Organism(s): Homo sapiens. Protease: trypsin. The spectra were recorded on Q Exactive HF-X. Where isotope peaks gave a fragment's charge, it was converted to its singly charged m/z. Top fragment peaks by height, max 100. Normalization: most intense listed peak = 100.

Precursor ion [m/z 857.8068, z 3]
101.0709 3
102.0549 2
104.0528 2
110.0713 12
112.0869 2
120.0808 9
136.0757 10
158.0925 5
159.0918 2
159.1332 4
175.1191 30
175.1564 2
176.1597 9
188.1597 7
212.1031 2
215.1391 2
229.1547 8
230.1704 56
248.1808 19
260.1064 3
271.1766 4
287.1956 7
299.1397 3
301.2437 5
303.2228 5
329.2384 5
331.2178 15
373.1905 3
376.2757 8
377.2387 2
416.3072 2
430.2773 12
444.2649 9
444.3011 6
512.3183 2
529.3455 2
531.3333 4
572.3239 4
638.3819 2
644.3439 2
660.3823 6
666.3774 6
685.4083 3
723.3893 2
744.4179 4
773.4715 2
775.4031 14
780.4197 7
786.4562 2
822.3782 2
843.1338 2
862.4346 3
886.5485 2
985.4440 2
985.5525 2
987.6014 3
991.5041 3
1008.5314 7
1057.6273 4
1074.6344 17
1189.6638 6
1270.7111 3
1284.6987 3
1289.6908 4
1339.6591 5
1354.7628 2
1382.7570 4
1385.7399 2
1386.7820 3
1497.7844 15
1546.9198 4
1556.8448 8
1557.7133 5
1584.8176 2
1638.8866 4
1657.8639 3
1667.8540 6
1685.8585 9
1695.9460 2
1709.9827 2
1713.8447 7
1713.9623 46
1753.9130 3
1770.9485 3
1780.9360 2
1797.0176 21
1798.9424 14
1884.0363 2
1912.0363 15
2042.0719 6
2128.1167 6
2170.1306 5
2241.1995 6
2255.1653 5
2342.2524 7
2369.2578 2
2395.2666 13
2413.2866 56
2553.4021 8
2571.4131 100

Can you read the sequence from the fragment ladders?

Precursor (3+) at m/z 857.8068: neutral mass 2570.399 Da.

y ions, from the C-terminus, starting at water plus a proton (19.018):
y1 175.1191: +156.1013 = R
y ion 529.3455: +354.2264 = a gap, left open
y ion 773.4715: +244.1260 = tentatively F + P, or L/I + M, order unknown
y ion 886.5485: +113.0770 = L/I
y ion 987.6014: +101.0529 = T
y ion 1074.6344: +87.0330 = S
y ion 1189.6638: +115.0294 = D
y ion 1546.9198: +357.2560 = K(+229.16)
y ion 1709.9827: +163.0629 = Y
y ion 1797.0176: +87.0349 = S
y ion 2128.1167: +331.0991 = a gap, left open
y ion 2241.1995: +113.0828 = L/I
Subtracting the last y ion from MH+: 330.21 = T with the terminal +229.16

b series, N-terminal end first, starting from the mass of a proton (1.007):
b1 331.2178: +330.2105 = T with the terminal +229.16
b2 444.3011: +113.0833 = L/I
b3 531.3333: +87.0322 = S
b4 660.3823: +129.0490 = E
b5 775.4031: +115.0208 = D
b6 862.4346: +87.0315 = S
b8 1382.7570: +520.3224 = tentatively K(+229.16) + Y, order unknown
b9 1497.7844: +115.0274 = D
b10 1584.8176: +87.0332 = S
b11 1685.8585: +101.0409 = T
b12 1798.9424: +113.0839 = L/I
b13 1912.0363: +113.0939 = L/I

Given the precursor mass, the b ion at 1912.0363 and the y ion at 529.3455 break bonds that are 131.03 apart: M

What the steps support is [TMT6plex]-TLSEDSYK[TMT6plex]DSTLLM<354.2264>R; they leave the rest open. Each L may be isoleucine.

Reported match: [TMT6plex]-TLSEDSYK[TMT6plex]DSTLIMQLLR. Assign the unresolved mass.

354.2264: QLL, 354.227 by calculation
Its calculated mass is 2570.403 Da, and the precursor gives 2570.399.

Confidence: very strong, 99%
Assignments:
| m/z | ion |
|---|---|
| 175.1191 | y1 |
| 529.3455 | y4 |
| 773.4715 | y6 |
| 886.5485 | y7 |
| 987.6014 | y8 |
| 1074.6344 | y9 |
| 1189.6638 | y10 |
| 1546.9198 | y11 |
| 1709.9827 | y12 |
| 1797.0176 | y13 |
| 2128.1167 | y16 |
| 2241.1995 | y17 |
| 331.2178 | b1 |
| 444.3011 | b2 |
| 531.3333 | b3 |
| 660.3823 | b4 |
| 775.4031 | b5 |
| 862.4346 | b6 |
| 1382.7570 | b8 |
| 1497.7844 | b9 |
| 1584.8176 | b10 |
| 1685.8585 | b11 |
| 1798.9424 | b12 |
| 1912.0363 | b13 |
| 158.0925 | y1-NH3 |
| 271.1766 | y2-NH3 |
| 512.3183 | y4-NH3 |
| 1667.8540 | b11-H2O |
| 1780.9360 | b12-H2O |
| 303.2228 | a1 |
| 416.3072 | a2 |
| 1354.7628 | a8 |
| 1657.8639 | a11 |
| 1770.9485 | a12 |
| 1884.0363 | a13 |
| 2571.4131 | precursor |
| 373.1905 | int. IMQ |
| 723.3893 | int. DSYK[TMT6plex] |
| 101.0709 | imm Q |
| 102.0549 | imm E |
| 104.0528 | imm M |
| 112.0869 | imm R-NH3 |
| 136.0757 | imm Y |
| 230.1704 | tag ion |